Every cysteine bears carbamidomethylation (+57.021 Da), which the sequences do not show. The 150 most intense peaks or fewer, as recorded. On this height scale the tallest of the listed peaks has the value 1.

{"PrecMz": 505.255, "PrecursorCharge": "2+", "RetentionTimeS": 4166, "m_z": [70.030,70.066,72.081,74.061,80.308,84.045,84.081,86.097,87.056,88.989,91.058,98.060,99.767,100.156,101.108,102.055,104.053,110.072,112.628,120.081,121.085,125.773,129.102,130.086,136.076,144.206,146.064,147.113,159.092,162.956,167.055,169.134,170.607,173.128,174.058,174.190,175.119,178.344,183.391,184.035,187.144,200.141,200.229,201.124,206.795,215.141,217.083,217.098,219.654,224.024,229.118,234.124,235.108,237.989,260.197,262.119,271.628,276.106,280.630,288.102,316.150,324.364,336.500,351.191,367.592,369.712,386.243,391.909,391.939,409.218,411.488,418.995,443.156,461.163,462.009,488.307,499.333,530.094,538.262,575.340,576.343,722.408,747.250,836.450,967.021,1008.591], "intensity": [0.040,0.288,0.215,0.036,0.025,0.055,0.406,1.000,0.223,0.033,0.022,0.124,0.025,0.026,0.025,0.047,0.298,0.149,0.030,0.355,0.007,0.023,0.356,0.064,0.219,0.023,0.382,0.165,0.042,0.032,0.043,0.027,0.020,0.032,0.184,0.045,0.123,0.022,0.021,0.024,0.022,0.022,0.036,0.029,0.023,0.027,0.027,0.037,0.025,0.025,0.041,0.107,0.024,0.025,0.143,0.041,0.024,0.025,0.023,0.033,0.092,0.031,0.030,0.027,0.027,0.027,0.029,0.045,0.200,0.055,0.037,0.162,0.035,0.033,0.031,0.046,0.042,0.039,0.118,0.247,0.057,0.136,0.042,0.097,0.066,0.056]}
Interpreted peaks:
mz,ion
147.113,y1 +K
260.197,y2 +L
488.307,y4 +EV
575.340,y5 +S
722.408,y6 +F
836.450,y7 +N
174.058,b1 +(ac)-M
288.102,b2 +N
129.102,y1-H2O
130.086,y1-NH3
146.064,a1
201.124,int EV-CO
217.083,int SE
217.098,int FS-H2O
229.118,int EV
234.124,int NF-CO
235.108,int FS
262.119,int NF
316.150,int SEV
72.081,imm. V
84.045,imm. E-H2O
84.081,imm. K-NH3
86.097,imm. L/I
87.056,imm. N
101.108,imm. K
102.055,imm. E
104.053,imm. M
120.081,imm. F
121.085,imm. F 13C
576.343,y5 13C
Peptide candidates:
1. (ac)-MNFSEVLK, 99%
Modified residues: acetylation on the N-terminus
Molecular formula: C45H72N10O14S
Calculated mass: 1008.4950 Da
Taxon: Schistosoma mansoni
Observed mass: 1008.495 Da
Residues the ladder does not order: E5-V6

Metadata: Taxon: Schistosoma mansoni. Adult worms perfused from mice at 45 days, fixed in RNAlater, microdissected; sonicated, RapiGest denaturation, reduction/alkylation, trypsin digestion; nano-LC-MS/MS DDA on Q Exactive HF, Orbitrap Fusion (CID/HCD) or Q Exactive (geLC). Experimental condition: material: esophageal fragment; time: adult, 45 days after mouse infection. The protease used was trypsin.